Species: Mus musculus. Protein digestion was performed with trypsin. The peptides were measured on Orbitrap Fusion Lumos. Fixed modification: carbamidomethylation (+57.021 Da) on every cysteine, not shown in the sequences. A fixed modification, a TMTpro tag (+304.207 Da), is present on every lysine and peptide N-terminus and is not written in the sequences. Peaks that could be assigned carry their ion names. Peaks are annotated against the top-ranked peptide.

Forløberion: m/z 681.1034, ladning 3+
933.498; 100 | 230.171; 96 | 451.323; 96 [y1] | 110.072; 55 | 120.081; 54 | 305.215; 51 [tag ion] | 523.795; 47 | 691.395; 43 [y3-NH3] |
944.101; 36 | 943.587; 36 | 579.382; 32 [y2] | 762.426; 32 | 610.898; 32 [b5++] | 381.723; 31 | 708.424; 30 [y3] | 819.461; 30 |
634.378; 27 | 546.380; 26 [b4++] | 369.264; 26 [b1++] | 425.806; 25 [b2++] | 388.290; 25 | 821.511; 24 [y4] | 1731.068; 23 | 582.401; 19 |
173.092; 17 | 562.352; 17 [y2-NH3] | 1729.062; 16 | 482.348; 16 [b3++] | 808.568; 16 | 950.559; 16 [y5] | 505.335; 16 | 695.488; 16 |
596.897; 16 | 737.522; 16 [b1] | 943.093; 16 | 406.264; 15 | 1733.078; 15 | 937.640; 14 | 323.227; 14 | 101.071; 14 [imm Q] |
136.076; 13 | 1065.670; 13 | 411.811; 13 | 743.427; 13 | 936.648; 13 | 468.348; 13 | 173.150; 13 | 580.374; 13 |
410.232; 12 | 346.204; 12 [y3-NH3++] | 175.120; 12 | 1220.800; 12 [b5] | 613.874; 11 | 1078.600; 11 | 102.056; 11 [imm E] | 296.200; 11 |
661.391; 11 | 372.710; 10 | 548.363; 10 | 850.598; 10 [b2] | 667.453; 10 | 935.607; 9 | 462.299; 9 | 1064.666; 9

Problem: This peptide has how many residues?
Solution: 9 amino acid residues.

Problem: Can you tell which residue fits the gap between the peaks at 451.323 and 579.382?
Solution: For a gap of 128.059, the match is glutamine (Q), with residue mass 128.059.

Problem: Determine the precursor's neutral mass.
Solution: Subtract 1.00728 from the m/z and multiply the result by 3: 2040.288 Da.

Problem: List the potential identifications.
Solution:
* KLLQELEQK, 99%

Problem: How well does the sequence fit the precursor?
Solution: Calc. m/z 681.0994, error +5.8 ppm.

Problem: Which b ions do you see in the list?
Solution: b1, b2, b3, b4 and b5.

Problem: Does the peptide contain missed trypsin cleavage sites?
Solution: Missed sites: 1, after K1.

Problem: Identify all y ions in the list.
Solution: y1, y2, y3, y4 and y5.